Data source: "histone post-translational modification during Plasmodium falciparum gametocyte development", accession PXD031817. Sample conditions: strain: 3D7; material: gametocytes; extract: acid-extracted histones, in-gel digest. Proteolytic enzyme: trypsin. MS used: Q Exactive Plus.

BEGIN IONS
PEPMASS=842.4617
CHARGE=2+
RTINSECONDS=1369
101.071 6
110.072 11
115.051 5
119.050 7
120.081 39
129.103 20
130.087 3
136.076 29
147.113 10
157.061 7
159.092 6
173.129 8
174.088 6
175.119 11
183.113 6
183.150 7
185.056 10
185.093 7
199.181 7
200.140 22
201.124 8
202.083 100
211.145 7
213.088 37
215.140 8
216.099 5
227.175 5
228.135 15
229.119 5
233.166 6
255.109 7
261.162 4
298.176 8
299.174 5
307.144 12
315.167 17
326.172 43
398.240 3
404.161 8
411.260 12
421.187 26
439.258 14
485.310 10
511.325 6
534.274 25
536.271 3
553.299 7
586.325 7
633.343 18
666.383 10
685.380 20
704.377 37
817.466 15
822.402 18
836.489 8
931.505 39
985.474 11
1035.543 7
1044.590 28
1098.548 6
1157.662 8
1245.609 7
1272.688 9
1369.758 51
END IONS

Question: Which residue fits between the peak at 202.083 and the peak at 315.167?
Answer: The gap amounts to 113.084; the matching residue is leucine or isoleucine (L/I) at residue mass 113.084.

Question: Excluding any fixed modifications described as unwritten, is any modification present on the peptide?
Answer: Yes, it is modified: carbamidomethylation on C14.

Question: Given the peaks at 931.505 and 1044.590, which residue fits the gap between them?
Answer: Spacing 113.085 -> leucine or isoleucine (L/I), residue mass 113.084.

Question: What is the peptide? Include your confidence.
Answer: SNLPDILNIAVINC[+57.0215]K
Confidence in the match: secure
Lower-ranked matches: none

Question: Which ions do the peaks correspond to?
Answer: 147.113 y1+, 307.144 y2+, 421.187 y3+, 534.274 y4+, 633.343 y5+, 704.377 y6+, 817.466 y7+, 931.505 y8+, 1044.590 y9+, 1369.758 y12+, 685.380 y12++, 202.083 b2+, 315.167 b3+, 129.103 y1-H2O+, 130.087 y1-NH3+, 404.161 y3-NH3+, 185.056 b2-NH3+, 174.088 a2+, 183.150 internal LP-CO, 185.093 internal PD-CO, 199.181 internal IL-CO, 200.140 internal NL-CO, 201.124 internal DI-CO, 211.145 internal LP, 213.088 internal PD, 227.175 internal IL, 228.135 internal NL, 229.119 internal DI, 299.174 internal NIA, 326.172 internal LPD, 398.240 internal NIAV, 439.258 internal LPDI, 553.299 internal PDILN, 666.383 internal PDILNI

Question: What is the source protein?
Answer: Uncharacterized protein (PF3D7_1459400, Q8IKN7), residues 124 to 138.